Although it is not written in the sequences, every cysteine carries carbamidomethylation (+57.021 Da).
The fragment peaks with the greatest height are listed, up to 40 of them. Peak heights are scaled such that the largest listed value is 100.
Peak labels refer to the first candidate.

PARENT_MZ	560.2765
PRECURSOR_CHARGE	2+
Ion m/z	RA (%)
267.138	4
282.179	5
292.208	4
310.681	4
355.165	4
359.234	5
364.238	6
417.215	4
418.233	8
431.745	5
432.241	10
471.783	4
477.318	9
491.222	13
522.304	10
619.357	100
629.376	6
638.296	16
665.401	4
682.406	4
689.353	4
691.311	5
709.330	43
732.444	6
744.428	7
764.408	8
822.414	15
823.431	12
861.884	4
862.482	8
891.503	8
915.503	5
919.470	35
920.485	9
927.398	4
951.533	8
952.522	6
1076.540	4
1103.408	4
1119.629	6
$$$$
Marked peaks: 491.222 y4+; 638.296 y5+; 709.330 y6+; 355.165 y6++; 822.414 y7+; 919.470 y8+; 691.311 y6-H2O+; 282.179 int. PLA
Candidates, best first:
  AEPLAFTFSH [99%]
Chemical formula: C53H74N12O15
Matched intensity: 32%
Cleavages seen: 5 of 9
Protein: Apolipoprotein B-100 (APOB, P04114)
Residues: 1935-1944
Neutral mass: 1118.538 Da
Peptide ends: one end was not made by the enzyme
Residues whose order the peaks leave open: A1-E2, T7-H10

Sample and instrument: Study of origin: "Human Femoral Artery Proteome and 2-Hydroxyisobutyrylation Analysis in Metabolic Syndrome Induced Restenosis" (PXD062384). The sample was taken from Homo sapiens. Peptides were produced with trypsin as the protease. Acquisition was done on timsTOF Pro. The peak lists were processed by MaxQuant, which moves fragments of known charge to their 1+ m/z.